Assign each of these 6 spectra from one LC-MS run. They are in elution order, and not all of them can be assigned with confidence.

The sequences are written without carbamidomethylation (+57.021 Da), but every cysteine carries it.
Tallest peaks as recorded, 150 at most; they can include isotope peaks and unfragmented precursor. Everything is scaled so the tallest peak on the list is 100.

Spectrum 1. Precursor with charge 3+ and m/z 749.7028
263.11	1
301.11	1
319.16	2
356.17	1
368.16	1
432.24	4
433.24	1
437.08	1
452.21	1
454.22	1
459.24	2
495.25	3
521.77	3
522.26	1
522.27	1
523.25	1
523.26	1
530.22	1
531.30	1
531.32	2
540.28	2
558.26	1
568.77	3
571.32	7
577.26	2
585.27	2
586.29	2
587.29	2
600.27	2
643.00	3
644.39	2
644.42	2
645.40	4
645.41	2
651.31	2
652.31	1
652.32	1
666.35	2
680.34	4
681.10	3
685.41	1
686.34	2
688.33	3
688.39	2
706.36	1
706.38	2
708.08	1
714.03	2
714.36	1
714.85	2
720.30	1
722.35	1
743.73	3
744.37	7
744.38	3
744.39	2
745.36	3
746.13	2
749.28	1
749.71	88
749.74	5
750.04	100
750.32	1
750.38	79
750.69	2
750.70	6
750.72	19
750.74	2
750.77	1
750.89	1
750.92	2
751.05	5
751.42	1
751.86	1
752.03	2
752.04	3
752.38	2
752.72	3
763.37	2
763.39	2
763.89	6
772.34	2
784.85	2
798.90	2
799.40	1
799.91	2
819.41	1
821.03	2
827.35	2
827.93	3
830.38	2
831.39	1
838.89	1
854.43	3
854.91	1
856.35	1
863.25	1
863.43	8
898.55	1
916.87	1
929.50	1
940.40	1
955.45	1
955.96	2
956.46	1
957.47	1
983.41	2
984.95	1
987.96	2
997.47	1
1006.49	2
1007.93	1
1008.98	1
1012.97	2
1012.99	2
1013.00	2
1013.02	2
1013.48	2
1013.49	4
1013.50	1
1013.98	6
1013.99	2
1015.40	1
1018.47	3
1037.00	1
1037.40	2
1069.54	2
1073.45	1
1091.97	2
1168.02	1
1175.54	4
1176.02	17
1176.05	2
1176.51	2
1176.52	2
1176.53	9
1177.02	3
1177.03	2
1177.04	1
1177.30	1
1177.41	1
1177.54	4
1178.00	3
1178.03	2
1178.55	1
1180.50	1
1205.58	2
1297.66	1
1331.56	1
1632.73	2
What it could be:
1) YAEDISFCSEKARTVINSR with an M+1 precursor	15%
2) ECDLLERH(ox)ISKQTVIM(ox)DK	10%
3) other	75%
Interpreted peaks (top candidate):
571.32,y(5)-NH3
819.41,y(14)-NH3^2
827.93,y(14)^2
997.47,y(17)-H2O^2
1006.49,y(17)^2

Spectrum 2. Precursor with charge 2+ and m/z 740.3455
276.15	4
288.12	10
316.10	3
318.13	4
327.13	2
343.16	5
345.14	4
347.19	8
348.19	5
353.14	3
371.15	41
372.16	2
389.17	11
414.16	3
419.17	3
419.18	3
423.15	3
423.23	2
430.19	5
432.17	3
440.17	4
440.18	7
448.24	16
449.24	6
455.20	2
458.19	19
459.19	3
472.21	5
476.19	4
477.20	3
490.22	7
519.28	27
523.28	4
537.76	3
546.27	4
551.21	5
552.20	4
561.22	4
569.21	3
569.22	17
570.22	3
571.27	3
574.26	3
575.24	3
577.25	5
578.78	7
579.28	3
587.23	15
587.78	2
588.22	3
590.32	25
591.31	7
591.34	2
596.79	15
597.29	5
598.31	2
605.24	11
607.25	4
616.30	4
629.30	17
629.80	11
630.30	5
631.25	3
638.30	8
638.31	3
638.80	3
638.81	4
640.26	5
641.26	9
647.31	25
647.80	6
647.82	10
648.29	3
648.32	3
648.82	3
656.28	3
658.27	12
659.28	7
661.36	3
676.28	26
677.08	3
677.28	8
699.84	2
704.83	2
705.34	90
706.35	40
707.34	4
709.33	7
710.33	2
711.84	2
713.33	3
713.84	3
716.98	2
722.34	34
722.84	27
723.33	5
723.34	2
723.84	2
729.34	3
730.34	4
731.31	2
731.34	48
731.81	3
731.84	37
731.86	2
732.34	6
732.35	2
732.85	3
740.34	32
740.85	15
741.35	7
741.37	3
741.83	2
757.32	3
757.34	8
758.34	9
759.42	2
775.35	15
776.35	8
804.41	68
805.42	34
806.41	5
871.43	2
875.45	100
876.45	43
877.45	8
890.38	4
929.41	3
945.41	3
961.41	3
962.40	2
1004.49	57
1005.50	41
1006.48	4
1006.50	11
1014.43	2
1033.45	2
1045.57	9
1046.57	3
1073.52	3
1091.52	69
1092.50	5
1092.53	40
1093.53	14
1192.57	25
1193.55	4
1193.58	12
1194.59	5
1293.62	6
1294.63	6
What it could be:
1) GETTSEAVDAATAEK	75%
2) other	25%
Interpreted peaks:
288.12,b(3)
318.13,int(TSE)
347.19,y(3)
371.15,b(4)-H2O
389.17,b(4)
419.18,int(ETTS)
448.24,y(4)
449.24,y(4) M+1
458.19,b(5)-H2O
459.19,b(5)-H2O M+1
476.19,b(5)
519.28,y(5)
537.76,y(11)-NH3^2
546.27,y(11)^2
587.23,b(6)-H2O
587.78,y(12)-H2O^2
590.32,y(6)
596.79,y(12)^2
597.29,y(12)^2 M+1
605.24,b(6)
638.30,y(13)-H2O^2
638.80,y(13)-H2O^2 M+1
647.31,y(13)^2
647.82,y(13)^2 M+1
648.32,y(13)^2 M+2
648.82,y(13)^2 M+3
658.27,b(7)-H2O
659.28,b(7)-H2O M+1
676.28,b(7)
677.28,b(7) M+1
705.34,y(7)
706.35,y(7) M+1
711.84,y(14)^2
731.34,p-H2O^2
731.84,p-H2O^2 M+1
740.34,p^2
740.85,p^2 M+1
741.35,p^2 M+2
757.34,b(8)-H2O
775.35,b(8)
776.35,b(8) M+1
804.41,y(8)
805.42,y(8) M+1
875.45,y(9)
876.45,y(9) M+1
877.45,y(9) M+2
890.38,b(9)
961.41,b(10)
1004.49,y(10)
1005.50,y(10) M+1
1006.50,y(10) M+2
1014.43,b(11)-H2O
1073.52,y(11)-H2O
1091.52,y(11)
1092.53,y(11) M+1
1093.53,y(11) M+2
1192.57,y(12)
1193.58,y(12) M+1
1194.59,y(12) M+2
1293.62,y(13)
1294.63,y(13) M+1

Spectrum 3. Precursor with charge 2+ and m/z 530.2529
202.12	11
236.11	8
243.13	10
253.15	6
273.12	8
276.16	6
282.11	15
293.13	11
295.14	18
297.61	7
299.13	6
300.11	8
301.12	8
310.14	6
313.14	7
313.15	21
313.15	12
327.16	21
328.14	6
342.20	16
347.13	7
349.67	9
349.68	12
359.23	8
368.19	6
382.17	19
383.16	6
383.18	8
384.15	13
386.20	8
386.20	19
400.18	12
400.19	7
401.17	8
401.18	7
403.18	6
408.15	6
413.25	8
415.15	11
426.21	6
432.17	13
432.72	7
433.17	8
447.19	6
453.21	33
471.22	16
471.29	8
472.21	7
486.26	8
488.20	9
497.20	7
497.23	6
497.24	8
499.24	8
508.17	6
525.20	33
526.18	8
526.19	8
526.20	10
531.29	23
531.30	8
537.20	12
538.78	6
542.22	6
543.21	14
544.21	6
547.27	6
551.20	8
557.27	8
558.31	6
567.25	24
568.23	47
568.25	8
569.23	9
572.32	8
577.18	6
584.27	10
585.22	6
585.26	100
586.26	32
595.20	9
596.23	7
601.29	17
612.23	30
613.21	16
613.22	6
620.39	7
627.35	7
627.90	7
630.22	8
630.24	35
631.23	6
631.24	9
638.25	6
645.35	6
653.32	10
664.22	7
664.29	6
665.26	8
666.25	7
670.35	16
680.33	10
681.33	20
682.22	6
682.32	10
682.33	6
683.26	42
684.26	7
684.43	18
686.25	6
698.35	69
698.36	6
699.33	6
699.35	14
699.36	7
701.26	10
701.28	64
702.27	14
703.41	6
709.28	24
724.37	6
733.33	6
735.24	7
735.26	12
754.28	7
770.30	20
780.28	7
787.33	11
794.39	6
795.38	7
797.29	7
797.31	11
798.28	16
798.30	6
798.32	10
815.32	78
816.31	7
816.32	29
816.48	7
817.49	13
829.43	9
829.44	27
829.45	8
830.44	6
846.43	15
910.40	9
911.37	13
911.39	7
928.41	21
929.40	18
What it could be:
1) DDPSQSANLL	99%
Modifications: none
Interpreted peaks:
313.15,int(PSQ)
359.23,y(3)
386.20,int(SANL)
413.25,y(4)-NH3
415.15,b(4)
471.22,int(PSQSA)
525.20,b(5)-H2O
526.18,b(5)-NH3
526.20,b(5)-H2O M+1
543.21,b(5)
544.21,b(5) M+1
585.26,int(PSQSAN)
586.26,int(PSQSAN) M+1
612.23,b(6)-H2O
613.21,b(6)-NH3
627.35,y(6)-H2O
630.24,b(6)
631.24,b(6) M+1
645.35,y(6)
683.26,b(7)-H2O
684.26,b(7)-H2O M+1
701.28,b(7)
787.33,a(8)
797.31,b(8)-H2O
798.32,b(8)-H2O M+1
815.32,b(8)
816.32,b(8) M+1
829.44,y(8)
830.44,y(8) M+1
910.40,b(9)-H2O
911.37,b(9)-NH3
928.41,b(9)
929.40,b(9) M+1

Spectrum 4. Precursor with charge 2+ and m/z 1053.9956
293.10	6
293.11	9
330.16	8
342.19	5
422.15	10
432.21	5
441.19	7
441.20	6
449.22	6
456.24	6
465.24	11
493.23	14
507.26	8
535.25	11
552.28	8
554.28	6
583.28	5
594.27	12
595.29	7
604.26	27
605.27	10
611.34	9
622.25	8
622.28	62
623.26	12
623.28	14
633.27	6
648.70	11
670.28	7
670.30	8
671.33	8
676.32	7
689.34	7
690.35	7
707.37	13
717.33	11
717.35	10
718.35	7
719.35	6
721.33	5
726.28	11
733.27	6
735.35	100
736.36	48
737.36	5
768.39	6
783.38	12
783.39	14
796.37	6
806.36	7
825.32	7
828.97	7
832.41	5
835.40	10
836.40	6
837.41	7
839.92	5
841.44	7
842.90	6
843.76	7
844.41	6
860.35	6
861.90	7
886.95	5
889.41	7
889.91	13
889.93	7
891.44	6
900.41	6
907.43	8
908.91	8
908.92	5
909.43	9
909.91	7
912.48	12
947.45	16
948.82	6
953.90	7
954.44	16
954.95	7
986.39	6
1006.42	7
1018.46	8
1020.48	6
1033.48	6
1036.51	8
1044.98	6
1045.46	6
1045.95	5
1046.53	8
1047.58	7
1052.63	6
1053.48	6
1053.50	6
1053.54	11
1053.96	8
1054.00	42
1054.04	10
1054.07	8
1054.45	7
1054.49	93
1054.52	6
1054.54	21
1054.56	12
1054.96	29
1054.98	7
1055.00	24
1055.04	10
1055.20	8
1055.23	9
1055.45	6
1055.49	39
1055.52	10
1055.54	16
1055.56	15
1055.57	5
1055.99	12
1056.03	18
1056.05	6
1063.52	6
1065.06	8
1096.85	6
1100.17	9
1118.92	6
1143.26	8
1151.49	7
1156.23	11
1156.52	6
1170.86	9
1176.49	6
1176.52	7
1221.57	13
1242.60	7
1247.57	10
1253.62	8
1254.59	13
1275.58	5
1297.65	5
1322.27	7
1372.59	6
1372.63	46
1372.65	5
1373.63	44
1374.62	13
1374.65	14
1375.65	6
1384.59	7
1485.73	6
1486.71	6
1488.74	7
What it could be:
1) SLEYELPVDDYISSEYGK	90%
Modifications: none
Interpreted peaks:
330.16,b(3)
422.15,int(EYE)
465.24,a(4)
493.23,b(4)
583.28,y(5)
594.27,a(5)
604.26,b(5)-H2O
605.27,b(5)-H2O M+1
622.28,b(5)
623.28,b(5) M+1
670.30,y(6)
717.35,b(6)-H2O
718.35,b(6)-H2O M+1
719.35,b(6)-H2O M+2
735.35,b(6)
736.36,b(6) M+1
737.36,b(6) M+2
783.39,y(7)
832.41,b(7)
889.41,y(15)^2
889.91,y(15)^2 M+1
1044.98,p-H2O^2
1045.46,p-NH3^2
1176.49,y(10)
1275.58,y(11)
1372.63,y(12)
1373.63,y(12) M+1
1485.73,y(13)

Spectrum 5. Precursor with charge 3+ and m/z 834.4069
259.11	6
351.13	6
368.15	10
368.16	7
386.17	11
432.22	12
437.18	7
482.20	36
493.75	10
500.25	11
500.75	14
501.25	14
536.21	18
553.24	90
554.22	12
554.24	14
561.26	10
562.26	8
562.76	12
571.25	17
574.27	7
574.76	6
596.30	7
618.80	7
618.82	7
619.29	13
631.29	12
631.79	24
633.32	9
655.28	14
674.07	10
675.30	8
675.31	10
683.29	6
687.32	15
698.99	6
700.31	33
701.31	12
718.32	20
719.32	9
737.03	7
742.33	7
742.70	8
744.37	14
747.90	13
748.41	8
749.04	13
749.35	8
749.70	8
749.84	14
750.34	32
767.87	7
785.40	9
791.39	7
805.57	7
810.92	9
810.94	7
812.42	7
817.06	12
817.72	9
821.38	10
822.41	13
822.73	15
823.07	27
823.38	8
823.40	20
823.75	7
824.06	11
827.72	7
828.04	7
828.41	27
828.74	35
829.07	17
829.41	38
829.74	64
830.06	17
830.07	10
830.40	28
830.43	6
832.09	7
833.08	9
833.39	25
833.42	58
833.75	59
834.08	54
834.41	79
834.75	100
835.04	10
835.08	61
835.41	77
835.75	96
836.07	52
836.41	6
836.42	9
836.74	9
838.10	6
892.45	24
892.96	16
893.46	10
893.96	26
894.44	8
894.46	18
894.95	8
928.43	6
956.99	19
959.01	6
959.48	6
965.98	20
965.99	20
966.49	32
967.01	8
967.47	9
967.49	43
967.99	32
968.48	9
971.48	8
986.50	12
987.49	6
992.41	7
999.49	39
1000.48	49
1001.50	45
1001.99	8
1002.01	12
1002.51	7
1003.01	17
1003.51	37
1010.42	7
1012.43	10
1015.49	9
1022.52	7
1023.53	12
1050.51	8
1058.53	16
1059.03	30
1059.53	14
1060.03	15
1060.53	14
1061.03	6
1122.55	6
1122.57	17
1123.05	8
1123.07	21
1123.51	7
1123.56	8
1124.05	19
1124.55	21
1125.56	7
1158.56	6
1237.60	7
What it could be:
1) EQQNAFYEILH(ox)LPNLNEEQR	65%
2) other	35%
Interpreted peaks:
368.15,b(3)-H2O
386.17,b(3)
432.22,y(3)
482.20,b(4)-H2O
500.25,y(8)^2
500.75,y(8)^2 M+1
501.25,y(8)^2 M+2
553.24,b(5)-H2O
554.22,b(5)-NH3
554.24,b(5)-H2O M+1
561.26,y(4)
571.25,b(5)
633.32,y(10)^2
675.31,y(5)
700.31,b(6)-H2O
701.31,b(6)-H2O M+1
718.32,b(6)
719.32,b(6) M+1
791.39,b(13)-H2O^2
810.92,y(13)^2
828.41,p-H2O^3
828.74,p-H2O^3 M+1
829.07,p-H2O^3 M+2
829.41,p-H2O^3 M+3
834.41,p^3
834.75,p^3 M+1
835.08,p^3 M+2
835.41,p^3 M+3
892.45,y(14)^2
892.96,y(14)^2 M+1
893.46,y(14)^2 M+2
956.99,y(15)-H2O^2
965.98,y(15)^2
966.49,y(15)^2 M+1
992.41,b(8)-H2O
999.49,y(8)
1010.42,b(8)
1058.53,y(17)^2
1059.03,y(17)^2 M+1
1059.53,y(17)^2 M+2
1060.03,y(17)^2 M+3
1122.55,y(18)^2
1123.05,y(18)^2 M+1
1123.51,b(9)
1123.56,y(18)^2 M+2
1124.05,y(18)^2 M+3

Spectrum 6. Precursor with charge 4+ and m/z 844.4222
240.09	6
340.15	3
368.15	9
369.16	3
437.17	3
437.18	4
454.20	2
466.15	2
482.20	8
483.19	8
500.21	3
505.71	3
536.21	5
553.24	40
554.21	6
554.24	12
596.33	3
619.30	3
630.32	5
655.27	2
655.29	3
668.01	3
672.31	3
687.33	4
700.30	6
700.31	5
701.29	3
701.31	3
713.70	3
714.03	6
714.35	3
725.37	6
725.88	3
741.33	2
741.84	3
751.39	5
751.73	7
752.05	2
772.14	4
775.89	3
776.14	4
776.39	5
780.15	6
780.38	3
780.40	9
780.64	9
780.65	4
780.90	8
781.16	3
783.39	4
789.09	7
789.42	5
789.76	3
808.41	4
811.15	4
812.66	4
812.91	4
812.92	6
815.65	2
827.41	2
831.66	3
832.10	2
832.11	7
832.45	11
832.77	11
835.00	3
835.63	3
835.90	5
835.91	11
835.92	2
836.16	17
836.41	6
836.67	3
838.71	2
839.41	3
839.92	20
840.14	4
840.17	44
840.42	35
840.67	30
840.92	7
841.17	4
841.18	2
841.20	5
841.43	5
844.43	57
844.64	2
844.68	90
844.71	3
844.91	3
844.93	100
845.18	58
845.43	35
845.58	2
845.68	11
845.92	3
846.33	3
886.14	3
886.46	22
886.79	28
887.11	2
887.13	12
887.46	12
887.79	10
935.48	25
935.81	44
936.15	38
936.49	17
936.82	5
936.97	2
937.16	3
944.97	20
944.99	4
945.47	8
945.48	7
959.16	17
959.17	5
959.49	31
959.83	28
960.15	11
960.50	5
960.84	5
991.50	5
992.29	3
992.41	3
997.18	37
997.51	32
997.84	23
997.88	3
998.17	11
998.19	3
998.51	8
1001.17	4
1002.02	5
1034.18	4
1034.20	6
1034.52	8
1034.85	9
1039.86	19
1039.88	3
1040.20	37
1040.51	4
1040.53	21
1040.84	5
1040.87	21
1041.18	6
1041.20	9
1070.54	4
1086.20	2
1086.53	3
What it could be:
1) EQQNAFYEILHLPNLN(deam)EEQRN(deam)GFIQSLK	50%
2) EQQNAFYEILHLPN(deam)LNEEQRN(deam)GFIQSLK	20%
3) EQQNAFYEILHLPNLN(deam)EEQRNGFIQ(deam)SLK	10%
4) EQQNAFYEILHLPNLN(deam)EEQ(deam)RNGFIQSLK	5%
Interpreted peaks (top candidate):
368.15,b(3)-H2O
369.16,b(3)-H2O M+1
482.20,b(4)-H2O
483.19,b(4)-NH3
500.21,b(4)
553.24,b(5)-H2O
554.21,b(5)-NH3
554.24,b(5)-H2O M+1
596.33,y(10)^2
630.32,y(16)^3
668.01,y(17)^3
687.33,b(11)^2
700.30,b(6)-H2O
701.29,b(6)-NH3
713.70,y(18)^3
714.03,y(18)^3 M+1
725.37,y(12)^2
751.39,y(19)^3
751.73,y(19)^3 M+1
780.15,y(26)^4
780.40,y(26)^4 M+1
780.65,y(26)^4 M+2
780.90,y(26)^4 M+3
783.39,b(13)-H2O^2
789.09,y(20)^3
789.42,y(20)^3 M+1
789.76,y(20)^3 M+2
832.11,y(21)^3
832.45,y(21)^3 M+1
839.92,p-H2O^4
840.17,p-NH3^4
840.42,b(14)-H2O^2
840.92,b(14)-H2O^2 M+1
844.43,p^4
844.68,p^4 M+1
844.93,p^4 M+2
845.18,p^4 M+3
886.46,y(22)^3
886.79,y(22)^3 M+1
887.13,y(22)^3 M+2
887.46,y(22)^3 M+3
935.48,y(23)^3
935.81,y(23)^3 M+1
936.15,y(23)^3 M+2
936.49,y(23)^3 M+3
944.97,y(16)^2
945.47,y(16)^2 M+1
945.48,y(16)^2 M+1
959.16,y(24)^3
959.49,y(24)^3 M+1
959.83,y(24)^3 M+2
960.15,y(24)^3 M+3
992.41,b(8)-H2O
997.18,y(25)^3
997.51,y(25)^3 M+1
997.84,y(25)^3 M+2
998.17,y(25)^3 M+3
1039.86,y(26)^3
1040.20,y(26)^3 M+1
1040.53,y(26)^3 M+2
1040.87,y(26)^3 M+3

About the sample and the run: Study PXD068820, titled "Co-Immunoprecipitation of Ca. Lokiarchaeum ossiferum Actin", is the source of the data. The sample under study is from Candidatus Lokiarchaeum ossiferum. Sample conditions: material: formaldehyde-crosslinked cell lysate; treatment: anti-Lokiactin antibody pull-down; extract: immunoprecipitation, on-bead digest. Proteins were proteolysed with trypsin. Mass spectrometer: timsTOF HT.